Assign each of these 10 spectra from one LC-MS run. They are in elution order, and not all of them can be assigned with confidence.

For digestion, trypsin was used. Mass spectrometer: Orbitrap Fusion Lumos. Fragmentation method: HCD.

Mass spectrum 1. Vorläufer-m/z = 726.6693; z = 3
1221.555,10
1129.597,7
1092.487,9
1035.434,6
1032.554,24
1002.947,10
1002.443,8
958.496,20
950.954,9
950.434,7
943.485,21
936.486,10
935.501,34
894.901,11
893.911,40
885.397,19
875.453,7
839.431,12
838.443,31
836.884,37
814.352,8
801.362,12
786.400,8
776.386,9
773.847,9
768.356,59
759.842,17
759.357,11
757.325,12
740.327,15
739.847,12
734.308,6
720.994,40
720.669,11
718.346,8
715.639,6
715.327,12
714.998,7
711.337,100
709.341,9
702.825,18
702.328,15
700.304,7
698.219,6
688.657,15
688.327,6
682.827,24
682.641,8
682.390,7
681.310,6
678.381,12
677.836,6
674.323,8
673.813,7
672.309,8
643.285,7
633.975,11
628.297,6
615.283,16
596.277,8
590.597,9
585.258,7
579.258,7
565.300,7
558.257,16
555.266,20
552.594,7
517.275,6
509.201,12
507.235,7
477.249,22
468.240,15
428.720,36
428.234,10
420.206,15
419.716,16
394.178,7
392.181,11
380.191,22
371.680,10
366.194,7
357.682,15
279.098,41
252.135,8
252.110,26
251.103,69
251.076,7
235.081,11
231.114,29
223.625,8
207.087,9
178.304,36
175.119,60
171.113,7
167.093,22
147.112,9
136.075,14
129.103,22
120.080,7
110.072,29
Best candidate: DYLNHNPTNPH[+57.0215]WADRDR, 0.65; alternatively DYLNHNPTNPHWAD[+57.0215]RDR, 0.05
Observed mass: 2176.986 Da
Fragment assignments under the best match: 110.072 imm. H; 136.075 imm. Y; 175.119 y1; 223.625 y3^2+; 251.103 a2; 252.110 internal-NH; 279.098 b2; 392.181 b3; 428.234 y3-18; 507.235 internal-TNPH[+57.0215]; 555.266 y8^2+; 596.277 y14^3+; 615.283 y5-17; 643.285 b5; 688.327 y16^3+; 688.657 y16^3+ isotope; 702.328 y11-18^2+; 702.825 y11-17^2+; 711.337 y11^2+; 720.669 precursor-18^3+; 720.994 precursor-17^3+; 757.325 b6; 759.357 y12-18^2+; 759.842 y12-17^2+; 768.356 y12^2+; 773.847 b12^2+; 801.362 y6-17; 836.884 y13^2+; 885.397 y14-17^2+; 893.911 y14^2+; 1002.443 b16^2+; 1002.947 b16^2+ isotope; 1092.487 y8-17

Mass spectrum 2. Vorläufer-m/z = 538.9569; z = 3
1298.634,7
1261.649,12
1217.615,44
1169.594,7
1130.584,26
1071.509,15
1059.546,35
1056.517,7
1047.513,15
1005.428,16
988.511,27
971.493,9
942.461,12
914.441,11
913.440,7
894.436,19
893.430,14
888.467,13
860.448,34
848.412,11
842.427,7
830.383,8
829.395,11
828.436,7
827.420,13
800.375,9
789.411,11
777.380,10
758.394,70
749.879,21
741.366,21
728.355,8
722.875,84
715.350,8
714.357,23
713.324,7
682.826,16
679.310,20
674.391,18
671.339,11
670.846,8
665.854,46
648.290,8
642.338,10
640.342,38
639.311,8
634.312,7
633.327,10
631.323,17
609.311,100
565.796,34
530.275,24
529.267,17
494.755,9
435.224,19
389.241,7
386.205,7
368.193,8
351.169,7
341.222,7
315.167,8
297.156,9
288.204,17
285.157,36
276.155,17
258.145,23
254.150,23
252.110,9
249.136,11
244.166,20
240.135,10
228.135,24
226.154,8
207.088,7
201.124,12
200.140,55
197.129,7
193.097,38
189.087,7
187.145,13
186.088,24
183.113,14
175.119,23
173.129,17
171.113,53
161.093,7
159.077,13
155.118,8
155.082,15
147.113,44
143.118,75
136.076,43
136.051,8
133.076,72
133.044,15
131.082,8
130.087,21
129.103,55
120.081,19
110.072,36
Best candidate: VANLSAAQADRE[+14.0157]VEK, 0.40; alternatively VANLSAAQADR[+14.0157]EVEK, 0.40; alternatively VANLSAAQAD[+14.0157]REVEK, 0.05
Observed mass: 1613.849 Da
Fragment assignments under the best match: 129.103 y1-18; 130.087 y1-17; 131.082 internal-SA-28; 143.118 a2; 147.113 y1; 159.077 internal-SA; 171.113 b2; 173.129 internal-LS-28; 183.113 internal-LS-18; 186.088 internal-AN; 200.140 internal-NL-28; 201.124 internal-LS; 228.135 internal-NL; 258.145 y2-18; 276.155 y2; 285.157 b3; 297.156 internal-NLS-18; 315.167 internal-NLS; 386.205 y6-18^2+; 494.755 y8^2+; 530.275 y9^2+; 565.796 y10^2+; 609.311 y11^2+; 665.854 y12^2+; 674.391 y5; 714.357 y13-17^2+; 722.875 y13^2+; 749.879 y14-17^2+; 758.394 y14^2+; 789.411 y6; 860.448 y7; 988.511 y8; 1059.546 y9; 1130.584 y10; 1217.615 y11

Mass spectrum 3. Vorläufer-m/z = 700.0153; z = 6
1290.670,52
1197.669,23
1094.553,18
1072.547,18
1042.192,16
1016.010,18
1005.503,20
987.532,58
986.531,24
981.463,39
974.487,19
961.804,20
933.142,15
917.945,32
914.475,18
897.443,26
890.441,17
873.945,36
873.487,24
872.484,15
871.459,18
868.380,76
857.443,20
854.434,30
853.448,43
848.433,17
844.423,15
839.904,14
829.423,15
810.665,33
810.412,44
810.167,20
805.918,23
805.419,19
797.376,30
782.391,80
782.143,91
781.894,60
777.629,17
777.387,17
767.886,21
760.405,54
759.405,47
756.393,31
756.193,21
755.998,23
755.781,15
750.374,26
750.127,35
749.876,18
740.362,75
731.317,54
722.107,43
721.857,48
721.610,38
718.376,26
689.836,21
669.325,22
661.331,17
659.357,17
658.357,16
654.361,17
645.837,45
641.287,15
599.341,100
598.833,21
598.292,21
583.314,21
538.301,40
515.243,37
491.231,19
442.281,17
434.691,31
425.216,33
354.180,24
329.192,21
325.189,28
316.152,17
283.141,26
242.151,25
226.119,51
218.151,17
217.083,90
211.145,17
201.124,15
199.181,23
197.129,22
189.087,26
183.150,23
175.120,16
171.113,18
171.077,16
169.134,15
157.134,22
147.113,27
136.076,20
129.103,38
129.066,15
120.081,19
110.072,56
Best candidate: unassigned
Observed mass: 4194.048 Da

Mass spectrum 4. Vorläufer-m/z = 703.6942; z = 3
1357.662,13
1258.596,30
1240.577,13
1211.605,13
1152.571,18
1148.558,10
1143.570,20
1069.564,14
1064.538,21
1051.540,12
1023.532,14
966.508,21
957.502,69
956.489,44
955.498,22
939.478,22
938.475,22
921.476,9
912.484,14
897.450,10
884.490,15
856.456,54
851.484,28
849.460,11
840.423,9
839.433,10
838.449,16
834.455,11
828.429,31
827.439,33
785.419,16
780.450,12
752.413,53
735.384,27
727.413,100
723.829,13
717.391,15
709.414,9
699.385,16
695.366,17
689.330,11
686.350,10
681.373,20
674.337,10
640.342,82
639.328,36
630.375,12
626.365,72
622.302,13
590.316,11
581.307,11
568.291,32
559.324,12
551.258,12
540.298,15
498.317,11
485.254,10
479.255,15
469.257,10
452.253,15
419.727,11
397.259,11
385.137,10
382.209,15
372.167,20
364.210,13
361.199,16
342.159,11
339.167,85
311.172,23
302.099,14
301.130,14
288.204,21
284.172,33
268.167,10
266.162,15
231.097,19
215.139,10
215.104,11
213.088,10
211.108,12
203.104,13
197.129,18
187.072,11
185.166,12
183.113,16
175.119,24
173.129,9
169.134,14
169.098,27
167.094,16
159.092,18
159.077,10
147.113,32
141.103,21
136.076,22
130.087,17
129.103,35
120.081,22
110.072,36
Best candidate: APVNWALVN[+0.9840]GETETGATLHK, 0.98
Formula: C93H145N25O31
Calculated monoisotopic mass: 2108.0538 Da
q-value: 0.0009
Observed mass: 2108.061 Da
Residues the ladder does not order: A1-P2, G15-T17
Fragment assignments: 110.072 imm. H; 129.103 y1-18; 130.087 y1-17; 141.103 a2; 147.113 y1; 159.077 internal-TG; 159.092 imm. W; 169.098 b2; 169.134 internal-PV-28; 187.072 internal-GE; 197.129 internal-PV; 203.104 internal-ET-28; 213.088 internal-ET-18; 215.104 internal-VN[+0.9840]; 215.139 internal-TL; 231.097 internal-ET; 266.162 y2-18; 268.167 b3; 284.172 y2; 301.130 internal-NW; 302.099 internal-N[+0.9840]GE; 311.172 internal-PVN; 364.210 y7^2+; 372.167 internal-NWA; 382.209 b4; 397.259 y3; 419.727 y8-18^2+; 479.255 y9^2+; 485.254 internal-NWAL; 540.298 a5; 551.258 b5-17; 568.291 b5; 622.302 b6-17; 626.365 y6; 639.328 b6; 681.373 internal-PVNWAL; 727.413 y7; 735.384 b7-17; 752.413 b7; 834.455 b8-17; 838.449 y8-18; 839.433 y8-17; 851.484 b8; 856.456 y8; 957.502 y9; 966.508 b9; 1023.532 b10; 1143.570 y11; 1152.571 b11; 1240.577 y12-18; 1258.596 y12; 1357.662 y13

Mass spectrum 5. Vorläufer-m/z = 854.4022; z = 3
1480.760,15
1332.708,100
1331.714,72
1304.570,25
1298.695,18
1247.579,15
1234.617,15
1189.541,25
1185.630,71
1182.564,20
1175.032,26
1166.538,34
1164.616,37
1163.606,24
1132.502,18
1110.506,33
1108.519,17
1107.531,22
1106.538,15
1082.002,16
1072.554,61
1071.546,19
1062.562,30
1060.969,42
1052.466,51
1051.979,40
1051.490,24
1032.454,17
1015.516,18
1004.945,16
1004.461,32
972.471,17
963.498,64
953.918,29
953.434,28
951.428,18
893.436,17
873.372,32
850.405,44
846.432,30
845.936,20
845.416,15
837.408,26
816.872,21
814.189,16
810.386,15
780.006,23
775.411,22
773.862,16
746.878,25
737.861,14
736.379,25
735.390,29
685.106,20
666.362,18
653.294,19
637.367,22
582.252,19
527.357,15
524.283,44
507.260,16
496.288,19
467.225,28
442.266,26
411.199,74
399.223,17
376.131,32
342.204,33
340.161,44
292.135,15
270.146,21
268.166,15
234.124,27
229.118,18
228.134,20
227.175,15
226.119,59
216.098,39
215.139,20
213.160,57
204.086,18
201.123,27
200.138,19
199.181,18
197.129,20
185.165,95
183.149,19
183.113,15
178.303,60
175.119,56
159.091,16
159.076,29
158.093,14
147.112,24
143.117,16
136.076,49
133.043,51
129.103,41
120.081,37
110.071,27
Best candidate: LVEVNTC[+57.0215]LSQLDHND[+57.0215]LADYER, 0.65
Observed mass: 2560.185 Da
Fragment assignments: 110.071 imm. H; 133.043 imm. C(cam); 136.076 imm. Y; 158.093 y1-17; 175.119 y1; 185.165 a2; 213.160 b2; 342.204 b3; 376.131 internal-NTC[+57.0215]; 442.266 internal-LSQL; 467.225 y3; 582.252 y4; 653.294 y5; 816.872 y13^2+; 953.434 y15^2+; 1051.979 y17-18^2+; 1052.466 y8; 1060.969 y17^2+; 1110.506 y18^2+; 1175.032 y19^2+; 1189.541 y9; 1304.570 y10

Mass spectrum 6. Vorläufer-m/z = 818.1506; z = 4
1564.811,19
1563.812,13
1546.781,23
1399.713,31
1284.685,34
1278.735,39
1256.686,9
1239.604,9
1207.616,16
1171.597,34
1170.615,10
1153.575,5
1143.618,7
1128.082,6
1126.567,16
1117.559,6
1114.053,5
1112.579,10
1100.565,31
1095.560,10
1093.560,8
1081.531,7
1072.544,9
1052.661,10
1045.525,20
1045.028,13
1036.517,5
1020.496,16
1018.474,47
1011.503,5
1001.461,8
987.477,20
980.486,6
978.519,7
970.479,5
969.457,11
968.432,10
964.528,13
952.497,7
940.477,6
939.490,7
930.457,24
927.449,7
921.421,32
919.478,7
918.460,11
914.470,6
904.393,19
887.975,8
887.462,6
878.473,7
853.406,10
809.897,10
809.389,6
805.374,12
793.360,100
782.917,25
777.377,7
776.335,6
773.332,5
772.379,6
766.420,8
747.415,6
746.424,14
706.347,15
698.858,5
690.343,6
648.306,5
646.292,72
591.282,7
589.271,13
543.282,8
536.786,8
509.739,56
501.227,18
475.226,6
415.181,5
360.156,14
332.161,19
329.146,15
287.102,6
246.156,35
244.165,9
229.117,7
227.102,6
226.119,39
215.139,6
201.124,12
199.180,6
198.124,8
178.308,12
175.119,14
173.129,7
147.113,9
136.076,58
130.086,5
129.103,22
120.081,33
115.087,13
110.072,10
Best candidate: VSTIRD[+14.0157]EDGLAVDFKIEGEYPQFGNNDAR, 0.30; alternatively VSTIRDED[+14.0157]GLAVDFKIEGEYPQFGNNDAR, 0.30; alternatively VSTIRDE[+14.0157]DGLAVDFKIEGEYPQFGNNDAR, 0.15; alternatively VSTIR[+14.0157]DEDGLAVDFKIEGEYPQFGNNDAR, 0.10
Observed mass: 3268.573 Da
Fragment assignments under the best match: 120.081 imm. F; 136.076 imm. Y; 175.119 y1; 198.124 internal-PQ-28; 215.139 internal-TI; 226.119 internal-PQ; 246.156 y2; 415.181 internal-EDGL; 475.226 y4; 501.227 y9-17^2+; 509.739 y9^2+; 589.271 y5; 646.292 y6; 776.335 y7-17; 793.360 y7; 805.374 y14^2+; 878.473 b16-18^2+; 904.393 y8-17; 921.421 y8; 930.457 b8; 969.457 b9-18; 970.479 b26^3+; 987.477 b9; 1018.474 y9; 1036.517 b19-17^2+; 1045.028 b19^2+; 1045.525 b19^2+ isotope; 1100.565 b10; 1117.559 b20-18^2+; 1126.567 b20^2+; 1171.597 b11

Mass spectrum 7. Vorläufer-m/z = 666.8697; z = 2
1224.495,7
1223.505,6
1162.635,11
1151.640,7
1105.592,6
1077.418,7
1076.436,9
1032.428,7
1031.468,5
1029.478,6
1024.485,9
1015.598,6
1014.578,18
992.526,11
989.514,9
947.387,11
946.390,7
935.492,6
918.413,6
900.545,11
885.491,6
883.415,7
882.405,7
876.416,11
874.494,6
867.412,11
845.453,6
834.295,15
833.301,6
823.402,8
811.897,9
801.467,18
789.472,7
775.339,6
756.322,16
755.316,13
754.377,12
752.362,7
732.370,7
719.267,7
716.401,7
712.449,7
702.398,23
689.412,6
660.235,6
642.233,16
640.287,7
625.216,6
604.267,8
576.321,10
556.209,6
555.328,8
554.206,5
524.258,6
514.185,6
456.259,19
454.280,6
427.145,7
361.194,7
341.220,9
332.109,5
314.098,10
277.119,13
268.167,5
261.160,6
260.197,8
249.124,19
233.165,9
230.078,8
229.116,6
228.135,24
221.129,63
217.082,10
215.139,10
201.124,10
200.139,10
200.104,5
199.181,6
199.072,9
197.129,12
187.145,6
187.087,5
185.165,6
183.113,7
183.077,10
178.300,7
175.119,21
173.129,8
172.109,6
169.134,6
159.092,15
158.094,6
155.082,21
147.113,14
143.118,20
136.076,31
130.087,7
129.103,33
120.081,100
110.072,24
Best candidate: [+57.0215]-IGLFLYDHLGK, 0.65
Observed mass: 1331.725 Da
Fragment assignments: 110.072 imm. H; 120.081 imm. F; 129.103 y1-18; 130.087 y1-17; 136.076 imm. Y; 143.118 a1; 147.113 y1; 200.139 a2; 228.135 b2; 341.220 b3; 454.280 y4; 732.370 y6; 845.453 y7; 992.526 y8; 1162.635 y10

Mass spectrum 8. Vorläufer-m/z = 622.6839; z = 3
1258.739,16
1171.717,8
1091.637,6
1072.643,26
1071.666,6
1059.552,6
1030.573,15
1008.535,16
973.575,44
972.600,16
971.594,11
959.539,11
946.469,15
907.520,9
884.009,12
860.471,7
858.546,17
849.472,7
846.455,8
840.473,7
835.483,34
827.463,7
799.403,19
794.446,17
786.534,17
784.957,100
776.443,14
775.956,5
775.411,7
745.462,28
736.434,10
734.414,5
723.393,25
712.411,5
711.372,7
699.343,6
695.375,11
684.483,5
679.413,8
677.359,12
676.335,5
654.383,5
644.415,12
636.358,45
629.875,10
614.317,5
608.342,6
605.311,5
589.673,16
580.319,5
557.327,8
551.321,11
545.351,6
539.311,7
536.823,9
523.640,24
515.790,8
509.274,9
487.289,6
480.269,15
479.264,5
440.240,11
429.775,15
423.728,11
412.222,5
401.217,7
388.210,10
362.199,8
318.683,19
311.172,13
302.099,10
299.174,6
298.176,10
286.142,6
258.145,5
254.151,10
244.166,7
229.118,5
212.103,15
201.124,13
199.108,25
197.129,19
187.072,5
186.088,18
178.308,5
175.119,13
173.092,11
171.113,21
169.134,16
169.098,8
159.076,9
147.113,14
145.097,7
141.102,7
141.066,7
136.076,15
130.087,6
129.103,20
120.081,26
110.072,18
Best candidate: AKLTHGLDALEKLAQ[+0.9840]EK, 0.60
Observed mass: 1865.030 Da
Fragment assignments: 110.072 imm. H; 129.103 y1-18; 130.087 y1-17; 147.113 y1; 258.145 y2-18; 423.728 y7^2+; 480.269 y8^2+; 515.790 y9^2+; 551.321 b5; 608.342 b6; 846.455 y7; 860.471 b16^2+; 959.539 y8; 1030.573 y9

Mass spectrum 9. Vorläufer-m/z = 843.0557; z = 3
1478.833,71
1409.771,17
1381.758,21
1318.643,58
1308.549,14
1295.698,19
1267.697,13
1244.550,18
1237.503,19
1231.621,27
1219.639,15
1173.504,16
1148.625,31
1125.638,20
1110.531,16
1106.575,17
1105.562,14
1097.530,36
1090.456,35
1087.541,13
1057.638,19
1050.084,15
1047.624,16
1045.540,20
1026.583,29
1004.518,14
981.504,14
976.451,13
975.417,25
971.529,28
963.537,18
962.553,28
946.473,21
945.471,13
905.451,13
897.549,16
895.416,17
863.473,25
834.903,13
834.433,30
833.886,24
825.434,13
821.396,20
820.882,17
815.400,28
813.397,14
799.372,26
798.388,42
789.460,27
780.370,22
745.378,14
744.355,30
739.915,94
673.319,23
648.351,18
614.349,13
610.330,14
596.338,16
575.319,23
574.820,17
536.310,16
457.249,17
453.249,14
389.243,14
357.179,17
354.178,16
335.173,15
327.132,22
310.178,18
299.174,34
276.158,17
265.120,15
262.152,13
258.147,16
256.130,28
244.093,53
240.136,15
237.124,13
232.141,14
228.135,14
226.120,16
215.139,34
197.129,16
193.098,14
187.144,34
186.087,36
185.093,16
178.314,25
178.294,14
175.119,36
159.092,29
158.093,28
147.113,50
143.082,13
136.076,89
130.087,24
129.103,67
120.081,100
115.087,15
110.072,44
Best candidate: AAGYELGKDVTLAM[+15.9949]DC[+57.0215]AASEFYK at M+1, 0.99
Formula: C110H168N26O38S2
Calculated monoisotopic mass: 2525.1454 Da
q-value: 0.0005
Observed mass: 2526.145 Da (M+1 peak)
Residues the ladder does not order: G3-D9, S19-E20
Fragment assignments: 115.087 a2; 120.081 imm. F; 129.103 y1-18; 130.087 y1-17; 136.076 imm. Y; 143.082 b2; 147.113 y1; 310.178 y2; 457.249 y3; 673.319 y5; 744.355 y6; 798.388 y7-17; 815.400 y7; 821.396 precursor-64^3+; 905.451 b9; 975.417 y8; 1004.518 b10; 1087.541 b11-18; 1090.456 y9; 1105.562 b11; 1106.575 b11 isotope; 1173.504 y10-64; 1237.503 y10; 1308.549 y11

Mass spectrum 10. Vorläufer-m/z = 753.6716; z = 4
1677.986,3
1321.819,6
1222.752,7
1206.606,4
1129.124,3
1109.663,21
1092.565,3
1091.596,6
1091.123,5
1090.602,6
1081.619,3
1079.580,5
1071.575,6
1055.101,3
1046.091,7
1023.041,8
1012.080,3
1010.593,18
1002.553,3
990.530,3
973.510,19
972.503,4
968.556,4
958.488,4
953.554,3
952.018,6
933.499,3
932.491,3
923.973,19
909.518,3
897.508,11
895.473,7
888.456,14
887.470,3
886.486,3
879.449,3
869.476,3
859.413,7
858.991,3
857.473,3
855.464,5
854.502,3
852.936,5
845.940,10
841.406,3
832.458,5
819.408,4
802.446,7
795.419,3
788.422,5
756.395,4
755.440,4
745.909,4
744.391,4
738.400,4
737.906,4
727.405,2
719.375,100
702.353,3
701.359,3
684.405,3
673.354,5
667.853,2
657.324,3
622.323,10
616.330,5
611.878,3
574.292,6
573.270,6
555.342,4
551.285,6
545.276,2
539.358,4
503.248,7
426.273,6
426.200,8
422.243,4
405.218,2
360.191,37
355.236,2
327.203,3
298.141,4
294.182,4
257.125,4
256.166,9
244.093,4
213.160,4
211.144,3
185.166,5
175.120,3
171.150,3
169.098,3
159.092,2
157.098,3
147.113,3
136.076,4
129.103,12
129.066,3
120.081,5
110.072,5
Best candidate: GVVVAID[+14.0157]KDVVLVDAGLKSESAIPAEQFK, 0.40; alternatively GVVVAIDKD[+14.0157]VVLVDAGLKSESAIPAEQFK, 0.40; alternatively GVVVAIDK[+14.0157]DVVLVDAGLKSESAIPAEQFK, 0.10
Observed mass: 3010.657 Da
Fragment assignments under the best match: 120.081 imm. F; 129.066 internal-AG; 129.103 a2; 147.113 y1; 157.098 b2; 169.098 internal-PA; 185.166 internal-VL-28; 211.144 internal-IP; 213.160 internal-VL; 244.093 internal-DAG; 256.166 b3; 294.182 y2; 298.141 internal-PAE; 355.236 b4; 360.191 y6^2+; 405.218 y3-17; 422.243 y3; 426.200 internal-PAEQ; 426.273 b5; 539.358 b6; 551.285 y4; 555.342 b11^2+; 573.270 internal-PAEQF; 611.878 b12^2+; 622.323 y5; 667.853 y12^2+; 701.359 y6-18; 702.353 y6-17; 719.375 y6; 727.405 b22^3+; 744.391 y14-17^2+; 788.422 y15^2+; 832.458 y7; 845.940 y16^2+; 886.486 y25^3+; 895.473 y17^2+; 952.018 y18^2+; 973.510 y9-17; 990.530 y9; 1010.593 b10; 1046.091 b21-18^2+; 1055.101 b21^2+; 1081.619 b22-18^2+; 1109.663 b11; 1206.606 y11; 1222.752 b12; 1321.819 b13; 1677.986 b17